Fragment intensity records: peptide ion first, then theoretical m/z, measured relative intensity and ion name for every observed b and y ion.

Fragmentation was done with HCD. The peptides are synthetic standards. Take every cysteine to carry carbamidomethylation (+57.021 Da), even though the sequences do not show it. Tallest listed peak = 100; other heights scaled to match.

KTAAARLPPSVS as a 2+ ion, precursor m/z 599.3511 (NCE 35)
(106.05, 18) = y1,
(205.12, 17) = y2,
(230.15, 21) = b2,
(300.18, 2) = b6++,
(301.19, 6) = b3,
(356.73, 2) = b7++,
(372.22, 4) = b4,
(389.20, 18) = y4,
(405.25, 21) = b8++,
(443.26, 3) = b5,
(453.78, 14) = b9++,
(486.26, 78) = y5,
(497.30, 45) = b10++,
(546.83, 26) = b11++,
(599.34, 72) = y6,
(599.36, 72) = b6,
(712.45, 23) = b7,
(755.44, 11) = y7,
(809.50, 7) = b8,
(826.48, 25) = y8,
(897.52, 31) = y9,
(968.55, 100) = y10,
(993.58, 23) = b10,
(1069.60, 92) = y11,
(1092.65, 2) = b11

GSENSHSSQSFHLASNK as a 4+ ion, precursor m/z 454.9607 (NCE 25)
(145.06, 40) = b2,
(147.11, 11) = y1,
(261.16, 2) = y2,
(266.66, 1) = y5++,
(274.10, 2) = b3,
(335.19, 13) = y6++,
(348.19, 5) = y3,
(408.72, 2) = y7++,
(419.22, 17) = y4,
(429.18, 1) = b12+++,
(448.22, 15) = y12+++,
(452.24, 10) = y8++,
(477.23, 25) = y13+++,
(515.25, 69) = y14+++,
(519.56, 4) = b15+++,
(532.31, 17) = y5,
(558.26, 100) = y15+++,
(559.78, 14) = y10++,
(587.27, 14) = y16+++,
(603.30, 25) = y11++,
(669.37, 9) = y6,
(671.83, 9) = y12++,
(699.81, 5) = b13++,
(715.34, 6) = y13++,
(772.37, 1) = y14++,
(816.44, 2) = y7,
(903.47, 2) = y8,
(1205.59, 1) = y11

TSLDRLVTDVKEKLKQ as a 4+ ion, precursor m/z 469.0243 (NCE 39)
(147.08, 100) = y1,
(189.09, 29) = b2,
(275.17, 50) = y2,
(287.15, 3) = b5++,
(387.25, 35) = y6++,
(388.26, 23) = y3,
(436.78, 43) = y7++,
(494.30, 3) = y8++,
(516.35, 28) = y4,
(524.64, 2) = y13+++,
(544.82, 7) = y9++,
(562.34, 9) = y14+++,
(573.30, 17) = b5,
(591.35, 10) = y15+++,
(645.39, 56) = y5,
(686.38, 8) = b6,
(773.49, 33) = y6,
(785.45, 9) = b7,
(786.46, 5) = y13++,
(872.56, 4) = y7,
(987.58, 3) = y8,
(1001.53, 8) = b9,
(1228.69, 2) = b11

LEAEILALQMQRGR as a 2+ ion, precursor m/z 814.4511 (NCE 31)
(175.12, 10) = y1,
(232.14, 9) = y2,
(243.13, 21) = b2,
(314.17, 19) = b3,
(443.21, 32) = b4,
(480.26, 3) = y8++,
(516.30, 4) = y4,
(536.81, 6) = y9++,
(556.30, 17) = b5,
(593.35, 39) = y10++,
(657.87, 5) = y11++,
(669.38, 6) = b6,
(693.39, 100) = y12++,
(740.42, 12) = b7,
(757.91, 5) = y13++,
(775.40, 8) = y6,
(888.48, 7) = y7,
(959.52, 10) = y8,
(1072.60, 10) = y9,
(1185.69, 3) = y10,
(1240.66, 3) = b11,
(1396.76, 4) = b12,
(1453.78, 6) = b13

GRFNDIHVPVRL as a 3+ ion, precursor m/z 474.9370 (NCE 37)
(132.10, 1) = y1,
(214.13, 2) = b2,
(242.67, 2) = y4++,
(288.20, 2) = y2,
(295.64, 1) = b5++,
(360.73, 5) = y6++,
(387.27, 3) = y3,
(417.27, 1) = y7++,
(420.71, 9) = b7++,
(470.24, 1) = b8++,
(475.24, 4) = b4,
(484.32, 74) = y4,
(583.39, 26) = y5,
(590.27, 100) = b5,
(703.35, 42) = b6,
(720.45, 8) = y6,
(840.41, 5) = b7,
(939.48, 1) = b8

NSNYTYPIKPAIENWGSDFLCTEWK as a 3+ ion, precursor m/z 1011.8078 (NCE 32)
(147.11, 13) = y1,
(202.08, 100) = b2,
(316.13, 42) = b3,
(333.19, 56) = y2,
(462.23, 16) = y3,
(479.19, 36) = b4,
(563.28, 30) = y4,
(580.24, 9) = b5,
(723.31, 55) = y5,
(743.30, 9) = b6,
(836.40, 30) = y6,
(983.47, 37) = y7,
(1040.99, 22) = y17++,
(1098.49, 30) = y8,
(1099.51, 10) = b19++,
(1146.06, 22) = y19++,
(1185.52, 24) = y9,
(1227.59, 11) = y20++,
(1242.55, 79) = y10,
(1359.65, 9) = y22++,
(1428.63, 22) = y11,
(1491.75, 9) = b13,
(1542.67, 11) = y12,
(1605.79, 11) = b14,
(1671.71, 16) = y13,
(1952.88, 12) = y16

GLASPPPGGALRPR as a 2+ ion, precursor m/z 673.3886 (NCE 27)
(171.11, 6) = b2,
(175.12, 13) = y1,
(242.15, 6) = b3,
(272.17, 10) = y2,
(329.18, 7) = b4,
(460.77, 10) = y9++,
(509.30, 100) = y10++,
(552.82, 21) = y11++,
(588.34, 13) = y12++,
(823.49, 5) = y8,
(920.54, 18) = y9,
(1017.60, 15) = y10,
(1074.61, 6) = b12

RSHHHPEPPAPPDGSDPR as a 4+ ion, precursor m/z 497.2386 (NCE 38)
(175.12, 13) = y1,
(272.17, 100) = y2,
(326.83, 7) = b8+++,
(328.16, 10) = b5++,
(376.69, 1) = b6++,
(381.20, 3) = b3,
(420.70, 1) = y8++,
(441.21, 12) = b7++,
(489.74, 24) = b8++,
(490.23, 10) = y14+++,
(518.26, 11) = b4,
(531.25, 6) = y5,
(538.26, 5) = b9++,
(573.78, 13) = b10++,
(646.28, 3) = y6,
(655.32, 33) = b5,
(743.33, 13) = y7,
(752.37, 2) = b6,
(840.38, 1) = y8,
(881.41, 25) = b7

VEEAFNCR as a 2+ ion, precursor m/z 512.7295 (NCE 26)
(175.12, 2) = y1,
(229.12, 57) = b2,
(298.63, 4) = y4++,
(334.15, 2) = y5++,
(335.15, 6) = y2,
(358.16, 12) = b3,
(398.67, 2) = y6++,
(429.20, 5) = b4,
(449.19, 21) = y3,
(463.20, 2) = y7++,
(576.27, 1) = b5,
(596.26, 31) = y4,
(667.30, 39) = y5,
(690.31, 1) = b6,
(796.34, 100) = y6,
(925.38, 20) = y7

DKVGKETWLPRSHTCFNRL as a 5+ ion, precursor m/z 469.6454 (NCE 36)
(132.10, 38) = y1,
(244.13, 27) = b2,
(264.66, 2) = b5++,
(288.20, 6) = y2,
(329.18, 5) = b6++,
(343.20, 16) = b3,
(355.18, 11) = y5++,
(400.22, 10) = b4,
(402.25, 39) = y3,
(405.70, 9) = y6++,
(429.88, 14) = y10+++,
(467.58, 6) = y11+++,
(512.28, 5) = b13+++,
(529.61, 6) = y12+++,
(549.31, 64) = y4,
(563.29, 10) = y13+++,
(595.80, 3) = y9++,
(606.30, 6) = y14+++,
(644.32, 100) = y10++,
(668.01, 5) = y16+++,
(700.86, 35) = y11++,
(709.35, 26) = y5,
(793.90, 21) = y12++,
(810.39, 8) = y6,
(844.43, 10) = y13++,
(908.95, 8) = y14++

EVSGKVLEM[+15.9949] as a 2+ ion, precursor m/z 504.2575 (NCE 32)
(166.05, 75) = y1,
(229.12, 16) = b2,
(295.10, 19) = y2,
(390.20, 3) = y7++,
(408.18, 13) = y3,
(501.27, 4) = b5,
(507.25, 8) = y4,
(600.34, 3) = b6,
(635.34, 8) = y5,
(692.36, 25) = y6,
(713.42, 2) = b7,
(779.40, 100) = y7,
(842.46, 2) = b8